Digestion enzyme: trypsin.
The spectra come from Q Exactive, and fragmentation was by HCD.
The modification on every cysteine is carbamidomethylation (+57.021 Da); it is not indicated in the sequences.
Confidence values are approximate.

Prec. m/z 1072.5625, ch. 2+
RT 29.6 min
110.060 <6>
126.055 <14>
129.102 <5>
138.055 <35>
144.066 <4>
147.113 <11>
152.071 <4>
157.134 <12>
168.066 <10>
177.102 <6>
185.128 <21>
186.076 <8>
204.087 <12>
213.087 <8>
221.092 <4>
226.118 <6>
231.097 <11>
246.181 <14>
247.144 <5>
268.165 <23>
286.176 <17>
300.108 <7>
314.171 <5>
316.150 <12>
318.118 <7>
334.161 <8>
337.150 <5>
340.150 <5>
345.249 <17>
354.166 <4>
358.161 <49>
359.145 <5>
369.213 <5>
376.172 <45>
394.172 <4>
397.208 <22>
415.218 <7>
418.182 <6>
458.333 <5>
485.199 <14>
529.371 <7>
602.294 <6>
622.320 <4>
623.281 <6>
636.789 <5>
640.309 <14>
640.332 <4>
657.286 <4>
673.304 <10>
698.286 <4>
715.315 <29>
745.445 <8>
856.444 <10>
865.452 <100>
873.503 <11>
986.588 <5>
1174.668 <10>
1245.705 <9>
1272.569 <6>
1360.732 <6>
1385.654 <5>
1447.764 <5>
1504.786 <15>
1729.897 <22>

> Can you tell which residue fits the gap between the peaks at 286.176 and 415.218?
The gap amounts to 129.042; the matching residue is glutamate (E) at residue mass 129.043.

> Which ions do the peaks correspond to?
147.113 -> y1 +K, 246.181 -> y2 +V, 345.249 -> y3 +V, 458.333 -> y4 +I, 529.371 -> y5 +A, 745.445 -> y7 +SE, 873.503 -> y8 +Q, 986.588 -> y9 +I, 1174.668 -> y11 +TS, 1245.705 -> y12 +A, 1360.732 -> y13 +D, 1447.764 -> y14 +S, 1504.786 -> y15 +G, 1729.897 -> y18 +PGA, 865.452 -> y18++, 185.128 -> b2 +AL, 286.176 -> b3 +T, 415.218 -> b4 +E, 640.332 -> b7 +PGA, 129.102 -> y1-H2O, 856.444 -> y18-H2O++, 268.165 -> b3-H2O, 397.208 -> b4-H2O, 622.320 -> b7-H2O, 157.134 -> a2, 213.087 -> TE-H2O internal, 226.118 -> PGA internal, 231.097 -> TE internal, 314.171 -> EAI internal, 485.199 -> PGAGSD internal

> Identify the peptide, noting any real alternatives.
{"ALTEPGAGSDATSIQSEAIVVK": "very strong, 99%"}

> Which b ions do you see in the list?
b2, b3, b4 and b7.

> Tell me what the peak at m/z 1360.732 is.
The ion at m/z 1360.732 is y13, corresponding to the last 13 residues (DATSIQSEAIVVK), charge 1+.

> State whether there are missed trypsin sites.
None were missed.